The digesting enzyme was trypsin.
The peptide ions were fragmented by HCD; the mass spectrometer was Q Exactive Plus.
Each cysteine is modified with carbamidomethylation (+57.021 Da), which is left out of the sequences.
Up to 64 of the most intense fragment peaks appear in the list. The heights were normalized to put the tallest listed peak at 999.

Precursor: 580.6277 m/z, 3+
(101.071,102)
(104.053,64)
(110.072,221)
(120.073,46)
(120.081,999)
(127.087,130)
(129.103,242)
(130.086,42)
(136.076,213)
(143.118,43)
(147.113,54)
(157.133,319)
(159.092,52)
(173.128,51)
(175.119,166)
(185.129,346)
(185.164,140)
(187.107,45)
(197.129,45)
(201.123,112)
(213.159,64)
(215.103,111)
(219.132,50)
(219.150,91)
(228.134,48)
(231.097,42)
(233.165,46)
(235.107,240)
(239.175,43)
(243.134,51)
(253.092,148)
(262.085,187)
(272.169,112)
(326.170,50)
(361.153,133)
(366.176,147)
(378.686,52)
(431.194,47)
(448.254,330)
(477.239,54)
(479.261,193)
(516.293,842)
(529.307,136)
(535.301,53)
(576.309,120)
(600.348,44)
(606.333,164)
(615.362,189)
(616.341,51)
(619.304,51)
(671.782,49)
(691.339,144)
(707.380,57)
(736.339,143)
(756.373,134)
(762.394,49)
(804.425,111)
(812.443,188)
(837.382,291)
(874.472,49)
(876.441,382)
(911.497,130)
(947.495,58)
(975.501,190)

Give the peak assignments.
m/z 175.12: y1 +R
m/z 477.24: y4 +QSS
m/z 736.34: y6 +CV
m/z 837.38: y7 +T
m/z 253.09: b2 +N[Deamidated]H
m/z 366.18: b3 +L
m/z 479.26: b4 +L
m/z 576.31: b5 +P
m/z 691.34: b6 +D
m/z 804.43: b7 +I
m/z 101.07: immonium Q
m/z 110.07: immonium H

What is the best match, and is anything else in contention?
- N[Deamidated]HLLPDIVTCVQSSR: 99%

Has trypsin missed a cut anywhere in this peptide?
Zero missed sites.

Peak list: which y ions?
y1, y4, y6 and y7.